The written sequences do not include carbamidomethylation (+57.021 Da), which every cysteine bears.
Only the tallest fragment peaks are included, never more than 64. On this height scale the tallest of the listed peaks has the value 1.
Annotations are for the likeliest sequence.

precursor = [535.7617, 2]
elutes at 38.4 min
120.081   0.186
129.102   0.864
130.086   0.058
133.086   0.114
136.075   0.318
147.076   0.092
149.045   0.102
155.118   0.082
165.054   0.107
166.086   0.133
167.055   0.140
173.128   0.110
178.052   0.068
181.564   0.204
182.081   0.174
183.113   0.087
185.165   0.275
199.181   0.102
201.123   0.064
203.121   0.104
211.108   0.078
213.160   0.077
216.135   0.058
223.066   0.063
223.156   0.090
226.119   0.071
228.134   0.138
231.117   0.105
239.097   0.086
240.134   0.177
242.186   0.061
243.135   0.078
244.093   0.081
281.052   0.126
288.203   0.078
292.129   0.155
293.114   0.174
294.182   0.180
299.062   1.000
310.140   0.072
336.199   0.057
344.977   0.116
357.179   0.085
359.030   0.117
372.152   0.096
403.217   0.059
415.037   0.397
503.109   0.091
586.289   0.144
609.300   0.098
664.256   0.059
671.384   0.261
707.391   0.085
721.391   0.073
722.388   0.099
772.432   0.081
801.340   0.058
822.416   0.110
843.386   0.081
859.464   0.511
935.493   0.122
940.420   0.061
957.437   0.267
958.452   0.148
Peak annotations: 120.081 is immonium F | 136.075 is immonium Y | 166.086 is y1+ | 211.108 is b2-NH3+ | 228.134 is b2+ | 294.182 is y2+ | 357.179 is b3+ | 586.289 is y4+ | 843.386 is y6+ | 940.420 is y7-NH3+ | 957.437 is y7+
Sequences that fit:
#1 INEQYEKF (99%)
Mods: none; Precursor error: +0.8 ppm; Explained intensity: 17%; Backbone bonds with an ion: 6 of 7; From protein: Neuronal-specific septin-3 (SEPTIN3, Q9UH03); Protein positions: 146-153; Order not fixed by the main ion series: Y5-E6

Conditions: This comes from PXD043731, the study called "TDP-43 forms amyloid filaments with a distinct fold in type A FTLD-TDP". Organism(s): Homo sapiens. Digested with chymotrypsin. Which instrument and fragmentation? Orbitrap Eclipse and HCD.